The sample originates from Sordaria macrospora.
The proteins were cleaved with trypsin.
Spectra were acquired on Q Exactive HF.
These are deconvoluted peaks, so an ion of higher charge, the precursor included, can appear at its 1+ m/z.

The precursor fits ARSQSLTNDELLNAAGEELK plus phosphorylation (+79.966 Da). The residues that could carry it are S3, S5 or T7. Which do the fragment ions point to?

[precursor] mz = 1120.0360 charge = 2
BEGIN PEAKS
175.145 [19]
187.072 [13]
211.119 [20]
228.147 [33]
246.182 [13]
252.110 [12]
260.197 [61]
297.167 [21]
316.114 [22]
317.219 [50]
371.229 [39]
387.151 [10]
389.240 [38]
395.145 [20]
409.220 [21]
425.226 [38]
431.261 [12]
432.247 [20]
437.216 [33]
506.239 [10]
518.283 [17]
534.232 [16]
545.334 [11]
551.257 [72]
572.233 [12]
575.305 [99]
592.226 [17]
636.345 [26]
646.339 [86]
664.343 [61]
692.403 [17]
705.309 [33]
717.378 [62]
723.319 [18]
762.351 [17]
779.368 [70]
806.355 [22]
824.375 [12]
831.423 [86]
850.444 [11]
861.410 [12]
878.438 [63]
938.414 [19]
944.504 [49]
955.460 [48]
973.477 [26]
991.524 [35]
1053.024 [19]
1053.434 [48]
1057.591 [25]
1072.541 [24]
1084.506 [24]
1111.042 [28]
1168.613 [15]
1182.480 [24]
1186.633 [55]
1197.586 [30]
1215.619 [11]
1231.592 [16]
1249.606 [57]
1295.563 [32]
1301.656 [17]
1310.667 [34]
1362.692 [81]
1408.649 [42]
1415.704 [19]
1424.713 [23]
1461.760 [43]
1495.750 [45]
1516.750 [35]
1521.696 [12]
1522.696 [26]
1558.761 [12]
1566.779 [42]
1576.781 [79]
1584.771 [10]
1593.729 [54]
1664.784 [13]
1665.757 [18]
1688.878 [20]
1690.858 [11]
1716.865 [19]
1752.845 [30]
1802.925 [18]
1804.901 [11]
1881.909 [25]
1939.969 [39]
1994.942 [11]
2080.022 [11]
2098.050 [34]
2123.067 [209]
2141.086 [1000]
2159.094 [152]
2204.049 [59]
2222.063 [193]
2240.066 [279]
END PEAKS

The modification is on S3: ARS[Phospho]QSLTNDELLNAAGEELK. The observation of b(3) at 395.145 and y(16) at 1716.865 is consistent with S3 and inconsistent with S5. Supporting ion data: b(3) at 395.145, y(14) at 1516.750 and y(16) at 1716.865. Fit: S3, not T7.

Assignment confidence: 98%
Peak annotations: b(2)-NH3 at 211.119, b(2) at 228.147, y(2) at 260.197, b(3)-H3PO4 at 297.167, int(GEE) at 316.114, y(3)-H2O at 371.229, int(AGEE) at 387.151, y(3) at 389.240, b(3) at 395.145, b(4)-H3PO4 at 425.226, y(4) at 518.283, y(5) at 575.305, b(5)-H2O at 592.226, y(6) at 646.339, b(6)-H2O at 705.309, y(7) at 717.378, b(6) at 723.319, b(7)-H2O at 806.355, b(7) at 824.375, y(8) at 831.423, b(8) at 938.414, y(9) at 944.504, b(9)-H3PO4 at 955.460, b(9) at 1053.434, y(10) at 1057.591, y(11)-H2O at 1168.613, b(10) at 1182.480, y(11) at 1186.633, b(11)-H3PO4 at 1197.586, b(11) at 1295.563, y(12) at 1301.656, b(12)-H3PO4 at 1310.667, b(12) at 1408.649, y(13) at 1415.704, b(13)-H3PO4 at 1424.713, b(14)-H3PO4 at 1495.750, y(14) at 1516.750, b(13) at 1522.696, b(15)-H3PO4 at 1566.779, b(14) at 1593.729, y(16) at 1716.865, b(17)-H3PO4 at 1752.845, b(18)-H3PO4 at 1881.909